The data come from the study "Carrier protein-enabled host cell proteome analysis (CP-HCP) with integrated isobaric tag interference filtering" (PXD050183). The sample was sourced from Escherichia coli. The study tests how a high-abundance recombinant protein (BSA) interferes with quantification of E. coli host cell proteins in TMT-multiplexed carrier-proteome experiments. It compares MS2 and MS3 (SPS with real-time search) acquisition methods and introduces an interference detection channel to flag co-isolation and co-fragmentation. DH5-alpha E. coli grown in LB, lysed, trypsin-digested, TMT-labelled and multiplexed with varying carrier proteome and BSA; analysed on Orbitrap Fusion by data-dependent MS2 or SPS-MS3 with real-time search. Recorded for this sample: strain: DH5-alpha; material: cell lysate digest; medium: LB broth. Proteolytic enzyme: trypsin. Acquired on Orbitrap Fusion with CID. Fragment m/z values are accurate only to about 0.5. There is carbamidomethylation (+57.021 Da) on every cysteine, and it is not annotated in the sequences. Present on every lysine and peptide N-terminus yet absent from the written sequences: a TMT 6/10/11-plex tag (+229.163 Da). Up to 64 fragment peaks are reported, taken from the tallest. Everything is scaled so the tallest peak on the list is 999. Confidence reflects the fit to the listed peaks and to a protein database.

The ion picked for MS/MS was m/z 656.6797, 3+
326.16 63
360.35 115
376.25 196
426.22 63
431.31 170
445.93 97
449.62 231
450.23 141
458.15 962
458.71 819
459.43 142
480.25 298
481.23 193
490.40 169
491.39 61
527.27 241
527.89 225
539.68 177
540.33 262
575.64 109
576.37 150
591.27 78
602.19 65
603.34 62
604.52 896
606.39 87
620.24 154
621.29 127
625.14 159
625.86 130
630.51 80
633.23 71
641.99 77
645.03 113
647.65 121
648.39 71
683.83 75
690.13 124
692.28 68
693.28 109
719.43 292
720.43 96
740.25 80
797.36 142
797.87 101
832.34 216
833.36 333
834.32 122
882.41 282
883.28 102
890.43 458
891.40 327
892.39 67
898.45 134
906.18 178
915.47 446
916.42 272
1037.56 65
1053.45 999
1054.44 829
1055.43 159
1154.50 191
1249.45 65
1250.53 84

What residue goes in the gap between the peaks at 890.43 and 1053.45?
A difference of 163.02 is observed; it matches tyrosine (Y), residue mass 163.06.

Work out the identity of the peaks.
y1 +K = 376.25; y2 +N = 490.40; y4 +ND = 719.43; y4(2+) = 360.35; y6 +PV = 915.47; y6(2+) = 458.15; y7(2+) +Y = 539.68; b4 = 630.51; b6 +PY = 890.43; b6(2+) = 445.93; b7 +Y = 1053.45; b7(2+) = 527.27; b8(2+) +P = 575.64; b12(2+) = 797.36; y6-NH3 = 898.45; y2 13C = 491.39; y4 13C = 720.43; b6 13C = 891.40; y6 13C = 916.42; b7 13C = 1054.44

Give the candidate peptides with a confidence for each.
VGDEPYYPVNDNK
Match probability: 99%

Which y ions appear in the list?
y1, y2, y4, y6 and y7.

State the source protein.
UDP-galactopyranose mutase (glf, P37747), residues 305 to 317.

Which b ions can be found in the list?
b4, b6, b7, b8 and b12.